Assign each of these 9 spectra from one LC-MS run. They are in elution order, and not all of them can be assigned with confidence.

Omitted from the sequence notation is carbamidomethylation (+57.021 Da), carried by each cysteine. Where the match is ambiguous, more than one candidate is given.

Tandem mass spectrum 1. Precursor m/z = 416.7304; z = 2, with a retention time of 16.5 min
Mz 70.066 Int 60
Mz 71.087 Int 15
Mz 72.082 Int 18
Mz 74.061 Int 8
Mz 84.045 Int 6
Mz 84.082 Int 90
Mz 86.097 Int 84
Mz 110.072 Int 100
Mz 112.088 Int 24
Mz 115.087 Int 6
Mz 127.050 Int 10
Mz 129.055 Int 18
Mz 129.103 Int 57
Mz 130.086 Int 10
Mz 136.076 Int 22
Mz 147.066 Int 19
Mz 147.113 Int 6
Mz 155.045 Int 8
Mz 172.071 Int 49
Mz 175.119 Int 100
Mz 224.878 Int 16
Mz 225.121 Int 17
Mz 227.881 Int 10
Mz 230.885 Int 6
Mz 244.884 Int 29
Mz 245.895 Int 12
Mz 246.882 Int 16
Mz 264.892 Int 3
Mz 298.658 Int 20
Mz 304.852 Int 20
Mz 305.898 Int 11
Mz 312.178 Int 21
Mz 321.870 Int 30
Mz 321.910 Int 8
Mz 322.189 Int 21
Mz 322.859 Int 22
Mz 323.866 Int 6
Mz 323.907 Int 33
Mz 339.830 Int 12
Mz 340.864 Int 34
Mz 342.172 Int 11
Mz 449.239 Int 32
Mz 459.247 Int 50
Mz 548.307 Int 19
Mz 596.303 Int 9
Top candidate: GNLVHHR (confidence 98%)
Bond coverage: 5 of 6
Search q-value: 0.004
Peak labels:
  175.12 y1 +R
  312.18 y2 +H
  449.24 y3 +H
  548.31 y4 +V
  172.07 b2 +GN
  155.05 b2-NH3
  72.08 immonium V
  86.10 immonium L/I
  110.07 immonium H
  112.09 immonium R-NH3

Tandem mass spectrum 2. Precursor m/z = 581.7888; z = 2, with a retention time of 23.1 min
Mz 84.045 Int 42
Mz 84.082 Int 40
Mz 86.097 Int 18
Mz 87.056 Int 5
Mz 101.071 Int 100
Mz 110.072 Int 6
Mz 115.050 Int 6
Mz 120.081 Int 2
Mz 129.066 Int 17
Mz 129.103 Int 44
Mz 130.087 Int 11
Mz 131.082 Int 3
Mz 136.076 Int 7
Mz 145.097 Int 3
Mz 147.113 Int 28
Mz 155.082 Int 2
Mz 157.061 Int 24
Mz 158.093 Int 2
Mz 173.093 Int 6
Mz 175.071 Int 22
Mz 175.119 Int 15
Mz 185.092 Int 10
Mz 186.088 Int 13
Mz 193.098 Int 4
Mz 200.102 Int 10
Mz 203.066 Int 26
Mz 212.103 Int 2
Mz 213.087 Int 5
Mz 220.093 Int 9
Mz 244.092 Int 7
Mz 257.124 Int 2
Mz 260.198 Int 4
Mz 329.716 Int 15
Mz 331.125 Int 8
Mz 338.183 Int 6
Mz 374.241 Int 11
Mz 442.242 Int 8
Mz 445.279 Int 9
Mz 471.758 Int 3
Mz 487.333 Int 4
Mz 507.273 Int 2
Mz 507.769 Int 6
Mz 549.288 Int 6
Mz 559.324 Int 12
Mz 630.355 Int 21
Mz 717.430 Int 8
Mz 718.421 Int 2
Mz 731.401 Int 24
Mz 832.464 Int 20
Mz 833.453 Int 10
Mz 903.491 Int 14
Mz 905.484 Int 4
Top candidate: SDQTTANANIK (confidence 99%)
Bond coverage: 9 of 10
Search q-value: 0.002
Peak labels:
  147.11 y1 +K
  260.20 y2 +I
  374.24 y3 +N
  445.28 y4 +A
  559.32 y5 +N
  630.36 y6 +A
  731.40 y7 +T
  832.46 y8 +T
  203.07 b2 +SD
  331.13 b3 +Q
  129.10 y1-H2O
  130.09 y1-NH3
  471.76 y9-H2O²⁺
  175.07 a2
  257.12 internal-ANA
  84.05 immonium Q-NH3
  84.08 immonium K-NH3
  86.10 immonium L/I
  87.06 immonium N
  101.07 immonium Q

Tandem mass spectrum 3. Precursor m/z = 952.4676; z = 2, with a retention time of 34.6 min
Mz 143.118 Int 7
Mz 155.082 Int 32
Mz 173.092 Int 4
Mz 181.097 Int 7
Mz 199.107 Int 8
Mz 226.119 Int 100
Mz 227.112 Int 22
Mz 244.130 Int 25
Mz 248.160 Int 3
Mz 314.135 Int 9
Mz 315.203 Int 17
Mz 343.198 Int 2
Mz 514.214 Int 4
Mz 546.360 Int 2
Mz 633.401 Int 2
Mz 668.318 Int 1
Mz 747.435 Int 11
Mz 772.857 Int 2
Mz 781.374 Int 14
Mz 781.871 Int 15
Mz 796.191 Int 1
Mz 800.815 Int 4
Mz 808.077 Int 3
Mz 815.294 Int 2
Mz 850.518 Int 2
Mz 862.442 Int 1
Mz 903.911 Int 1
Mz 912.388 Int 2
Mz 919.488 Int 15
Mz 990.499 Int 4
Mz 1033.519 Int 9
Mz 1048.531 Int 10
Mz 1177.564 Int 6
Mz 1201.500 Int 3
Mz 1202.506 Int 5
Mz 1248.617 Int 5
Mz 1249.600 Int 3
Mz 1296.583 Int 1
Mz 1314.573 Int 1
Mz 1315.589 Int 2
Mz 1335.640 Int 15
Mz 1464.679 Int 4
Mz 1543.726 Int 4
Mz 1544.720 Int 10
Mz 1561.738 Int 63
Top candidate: ATAVPESAEEGDNSGKLTK (confidence 99%)
Bond coverage: 13 of 18
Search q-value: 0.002
Peak labels:
  248.16 y2 +TK
  546.36 y5 +GKL
  633.40 y6 +S
  747.44 y7 +N
  919.49 y9 +GD
  1048.53 y10 +E
  1177.56 y11 +E
  1248.62 y12 +A
  1335.64 y13 +S
  668.32 y13²⁺
  1464.68 y14 +E
  1561.74 y15 +P
  781.37 y15²⁺
  173.09 b2 +AT
  244.13 b3 +A
  343.20 b4 +V
  1543.73 y15-H2O
  1544.72 y15-NH3
  772.86 y15-NH3²⁺
  155.08 b2-H2O
  226.12 b3-H2O
  315.20 a4
  314.14 internal-PES
  514.21 internal-PESAE
  781.87 y15²⁺ 13C

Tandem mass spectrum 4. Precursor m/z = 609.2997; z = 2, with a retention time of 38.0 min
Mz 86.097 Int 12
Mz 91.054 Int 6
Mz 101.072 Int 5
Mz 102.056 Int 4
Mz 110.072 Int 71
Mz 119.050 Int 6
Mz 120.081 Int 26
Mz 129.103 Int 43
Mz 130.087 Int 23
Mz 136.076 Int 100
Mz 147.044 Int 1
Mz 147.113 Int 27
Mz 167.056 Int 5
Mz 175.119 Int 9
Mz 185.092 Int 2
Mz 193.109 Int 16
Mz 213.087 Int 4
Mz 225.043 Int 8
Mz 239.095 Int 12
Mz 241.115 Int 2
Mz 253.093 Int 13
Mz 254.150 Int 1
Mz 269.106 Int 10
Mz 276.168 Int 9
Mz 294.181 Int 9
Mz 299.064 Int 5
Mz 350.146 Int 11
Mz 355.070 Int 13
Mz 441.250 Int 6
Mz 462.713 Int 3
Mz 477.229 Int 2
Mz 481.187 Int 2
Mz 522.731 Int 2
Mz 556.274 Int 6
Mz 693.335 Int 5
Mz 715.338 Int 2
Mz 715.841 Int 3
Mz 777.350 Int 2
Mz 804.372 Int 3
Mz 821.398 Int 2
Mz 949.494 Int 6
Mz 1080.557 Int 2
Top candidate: HMKQHDFFK (confidence 99%)
Bond coverage: 7 of 8
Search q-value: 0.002
Peak labels:
  147.11 y1 +K
  294.18 y2 +F
  441.25 y3 +F
  556.27 y4 +D
  693.34 y5 +H
  821.40 y6 +Q
  949.49 y7 +K
  269.11 b2 +HM
  777.35 b6
  462.71 b7²⁺ +F
  129.10 y1-H2O
  130.09 y1-NH3
  804.37 y6-NH3
  241.12 a2
  253.09 internal-HD
  101.07 immonium Q
  110.07 immonium H
  120.08 immonium F

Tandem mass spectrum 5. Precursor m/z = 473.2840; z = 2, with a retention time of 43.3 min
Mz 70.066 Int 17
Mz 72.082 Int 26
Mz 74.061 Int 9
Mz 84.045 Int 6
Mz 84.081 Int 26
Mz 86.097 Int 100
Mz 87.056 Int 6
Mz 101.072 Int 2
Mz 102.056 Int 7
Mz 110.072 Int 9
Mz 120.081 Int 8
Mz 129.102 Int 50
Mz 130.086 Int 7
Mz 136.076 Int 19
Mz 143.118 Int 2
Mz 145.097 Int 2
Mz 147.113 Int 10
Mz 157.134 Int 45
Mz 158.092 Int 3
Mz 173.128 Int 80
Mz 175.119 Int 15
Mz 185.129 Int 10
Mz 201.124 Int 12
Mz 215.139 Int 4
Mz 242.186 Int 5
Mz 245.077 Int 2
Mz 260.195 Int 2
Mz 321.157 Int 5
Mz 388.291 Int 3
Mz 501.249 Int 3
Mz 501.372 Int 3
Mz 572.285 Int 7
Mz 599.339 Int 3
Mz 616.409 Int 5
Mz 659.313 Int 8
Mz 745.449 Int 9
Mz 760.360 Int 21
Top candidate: LSEDIKLK (confidence 45%); LSEDLKLK (confidence 45%)
Peak labels for the first candidate:
  147.11 y1 +K
  260.20 y2 +L
  388.29 y3 +K
  501.37 y4 +I
  616.41 y5 +D
  745.45 y6 +E
  201.12 b2 +LS
  129.10 y1-H2O
  130.09 y1-NH3
  242.19 y2-H2O
  173.13 a2
  245.08 internal-ED
  84.05 immonium E-H2O
  84.08 immonium K-NH3
  86.10 immonium L/I
  102.06 immonium E

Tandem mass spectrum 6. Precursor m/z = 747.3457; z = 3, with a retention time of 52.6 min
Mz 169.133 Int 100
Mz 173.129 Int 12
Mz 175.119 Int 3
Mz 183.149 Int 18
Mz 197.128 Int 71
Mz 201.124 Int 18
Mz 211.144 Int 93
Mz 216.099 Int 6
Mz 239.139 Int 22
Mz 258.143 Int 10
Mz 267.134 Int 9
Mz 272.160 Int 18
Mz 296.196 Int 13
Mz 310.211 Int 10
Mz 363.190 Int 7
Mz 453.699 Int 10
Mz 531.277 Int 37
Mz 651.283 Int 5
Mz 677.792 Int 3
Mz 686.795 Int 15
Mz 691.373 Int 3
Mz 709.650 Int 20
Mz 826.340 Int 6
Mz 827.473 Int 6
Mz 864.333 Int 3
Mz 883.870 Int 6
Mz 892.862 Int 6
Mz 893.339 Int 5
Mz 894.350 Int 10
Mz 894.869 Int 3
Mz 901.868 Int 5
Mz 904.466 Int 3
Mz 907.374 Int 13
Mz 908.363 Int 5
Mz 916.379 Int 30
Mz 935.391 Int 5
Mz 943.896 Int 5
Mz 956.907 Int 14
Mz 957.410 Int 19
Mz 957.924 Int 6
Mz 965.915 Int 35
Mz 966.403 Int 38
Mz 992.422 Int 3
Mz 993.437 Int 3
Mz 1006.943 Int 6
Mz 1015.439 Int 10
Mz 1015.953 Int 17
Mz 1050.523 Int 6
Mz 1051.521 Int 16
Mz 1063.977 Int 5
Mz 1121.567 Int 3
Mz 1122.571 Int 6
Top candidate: IPVVSQEDAPSGETTSQLSEK, carrying a calcium ion in place of two protons (+37.947 Da) at an undetermined site (confidence 40%); none of these (confidence 60%)
Peak labels:
  363.19 y3 +SEK
  691.37 y6 +SQL
  651.28 y12²⁺
  686.80 y13²⁺ +A
  916.38 y17²⁺
  965.92 y18²⁺ +V
  1015.44 y19²⁺ +V
  1063.98 y20²⁺ +P
  709.65 y20³⁺
  211.14 b2 +IP
  310.21 b3 +V
  258.14 y2-H2O
  677.79 y13-H2O²⁺
  864.33 y16-NH3²⁺
  907.37 y17-H2O²⁺
  956.91 y18-H2O²⁺
  957.41 y18-NH3²⁺
  1006.94 y19-NH3²⁺
  183.15 a2
  296.20 internal-PVV

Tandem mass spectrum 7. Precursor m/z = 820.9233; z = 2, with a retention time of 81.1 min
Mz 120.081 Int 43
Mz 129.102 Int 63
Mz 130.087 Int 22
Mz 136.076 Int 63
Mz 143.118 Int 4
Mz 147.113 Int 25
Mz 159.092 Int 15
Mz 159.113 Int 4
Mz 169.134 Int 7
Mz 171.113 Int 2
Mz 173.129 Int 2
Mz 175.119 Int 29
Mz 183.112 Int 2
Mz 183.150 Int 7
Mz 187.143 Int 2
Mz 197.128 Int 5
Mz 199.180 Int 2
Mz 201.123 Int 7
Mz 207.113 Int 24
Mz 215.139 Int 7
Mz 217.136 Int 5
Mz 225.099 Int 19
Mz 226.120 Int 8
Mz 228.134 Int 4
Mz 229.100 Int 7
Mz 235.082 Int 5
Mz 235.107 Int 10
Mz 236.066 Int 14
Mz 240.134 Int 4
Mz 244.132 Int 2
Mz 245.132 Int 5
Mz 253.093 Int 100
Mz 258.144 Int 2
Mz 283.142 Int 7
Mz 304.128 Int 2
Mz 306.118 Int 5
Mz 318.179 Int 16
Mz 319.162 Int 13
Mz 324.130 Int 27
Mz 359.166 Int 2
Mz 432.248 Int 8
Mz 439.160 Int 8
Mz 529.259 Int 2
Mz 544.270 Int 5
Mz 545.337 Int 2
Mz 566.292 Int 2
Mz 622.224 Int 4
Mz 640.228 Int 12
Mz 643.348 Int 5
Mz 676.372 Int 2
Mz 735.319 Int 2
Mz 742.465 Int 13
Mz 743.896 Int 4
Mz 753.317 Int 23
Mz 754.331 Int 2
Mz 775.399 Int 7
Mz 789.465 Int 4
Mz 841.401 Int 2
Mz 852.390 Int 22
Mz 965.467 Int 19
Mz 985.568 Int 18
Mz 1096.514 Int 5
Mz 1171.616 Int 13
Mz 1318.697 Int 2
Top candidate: DHADSNIVIMLIGN[Deamidated]K (confidence 90%)
Bond coverage: 11 of 14
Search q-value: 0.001
Peak labels:
  147.11 y1 +K
  319.16 y3 +GN[Deamidated]
  432.25 y4 +I
  545.34 y5 +L
  676.37 y6 +M
  789.47 y7 +I
  253.09 b2 +DH
  324.13 b3 +A
  439.16 b4 +D
  640.23 b6 +SN
  753.32 b7 +I
  852.39 b8 +V
  965.47 b9 +I
  1096.51 b10 +M
  129.10 y1-H2O
  130.09 y1-NH3
  244.13 y2-H2O
  235.08 b2-H2O
  306.12 b3-H2O
  622.22 b6-H2O
  735.32 b7-H2O
  225.10 a2
  143.12 internal-IG-CO
  171.11 internal-IG
  217.14 internal-IM-CO
  228.13 internal-NI
  245.13 internal-IM

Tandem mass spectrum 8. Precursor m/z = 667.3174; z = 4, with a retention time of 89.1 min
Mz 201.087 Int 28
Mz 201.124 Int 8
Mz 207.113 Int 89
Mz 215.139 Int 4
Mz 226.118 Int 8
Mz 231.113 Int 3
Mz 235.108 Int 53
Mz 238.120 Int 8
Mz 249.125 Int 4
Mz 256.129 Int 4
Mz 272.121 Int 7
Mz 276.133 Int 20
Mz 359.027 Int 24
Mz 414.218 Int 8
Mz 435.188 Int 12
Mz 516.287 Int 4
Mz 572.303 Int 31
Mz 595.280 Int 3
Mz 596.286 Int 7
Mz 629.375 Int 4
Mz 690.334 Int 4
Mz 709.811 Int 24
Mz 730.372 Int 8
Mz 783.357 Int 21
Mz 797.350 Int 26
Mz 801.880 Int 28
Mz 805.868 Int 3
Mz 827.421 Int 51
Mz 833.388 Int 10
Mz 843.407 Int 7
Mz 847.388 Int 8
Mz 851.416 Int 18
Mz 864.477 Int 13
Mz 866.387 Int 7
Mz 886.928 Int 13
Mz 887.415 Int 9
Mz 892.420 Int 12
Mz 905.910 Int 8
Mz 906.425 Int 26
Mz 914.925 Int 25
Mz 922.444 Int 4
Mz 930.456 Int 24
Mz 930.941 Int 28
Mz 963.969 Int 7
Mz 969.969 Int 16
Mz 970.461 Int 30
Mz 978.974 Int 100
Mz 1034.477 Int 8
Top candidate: none found

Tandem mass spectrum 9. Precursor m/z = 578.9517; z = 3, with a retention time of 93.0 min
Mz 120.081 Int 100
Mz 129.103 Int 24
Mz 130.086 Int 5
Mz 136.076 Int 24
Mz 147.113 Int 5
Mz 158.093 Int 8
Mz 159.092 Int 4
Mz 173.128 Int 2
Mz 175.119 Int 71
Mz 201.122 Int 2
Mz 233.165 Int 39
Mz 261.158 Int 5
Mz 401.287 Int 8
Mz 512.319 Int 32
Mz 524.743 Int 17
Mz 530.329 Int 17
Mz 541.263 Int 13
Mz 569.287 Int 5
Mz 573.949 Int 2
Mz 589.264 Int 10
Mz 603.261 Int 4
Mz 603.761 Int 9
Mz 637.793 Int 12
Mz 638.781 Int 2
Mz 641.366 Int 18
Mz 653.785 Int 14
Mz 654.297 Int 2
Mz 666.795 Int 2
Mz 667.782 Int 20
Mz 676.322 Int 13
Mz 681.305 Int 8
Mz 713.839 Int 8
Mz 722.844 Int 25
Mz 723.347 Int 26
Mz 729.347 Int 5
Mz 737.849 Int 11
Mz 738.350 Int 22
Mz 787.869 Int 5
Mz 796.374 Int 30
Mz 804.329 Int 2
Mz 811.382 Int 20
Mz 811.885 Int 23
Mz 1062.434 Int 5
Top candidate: LFLSPGYPYEEILR and a calcium ion in place of two protons (+37.947 Da), position not fixed by the fragments (confidence 90%)
Peak labels:
  175.12 y1 +R
  401.29 y3 +IL
  530.33 y4 +E
  589.26 y9²⁺
  637.79 y10²⁺ +P
  681.31 y11²⁺ +S
  737.85 y12²⁺ +L
  811.38 y13²⁺ +F
  261.16 b2 +LF
  158.09 y1-NH3
  512.32 y4-H2O
  233.17 a2
  173.13 internal-LS-CO
  201.12 internal-LS
  120.08 immonium F
  136.08 immonium Y
  811.89 y13²⁺ 13C

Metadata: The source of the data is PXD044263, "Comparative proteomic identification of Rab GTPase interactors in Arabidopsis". Organism of origin: Arabidopsis thaliana. Recorded for this sample: strain: Col-0; material: roots; treatment: naphthyl acetic acid; dose: 5 µM; time: 3 days after treatment (17 days growth); medium: 0.3x Murashige and Skoog, 1% sucrose, liquid; extract: anti-GFP co-immunoprecipitation of crosslinked microsomes. Cleaved with trypsin. Instrument | Q Exactive.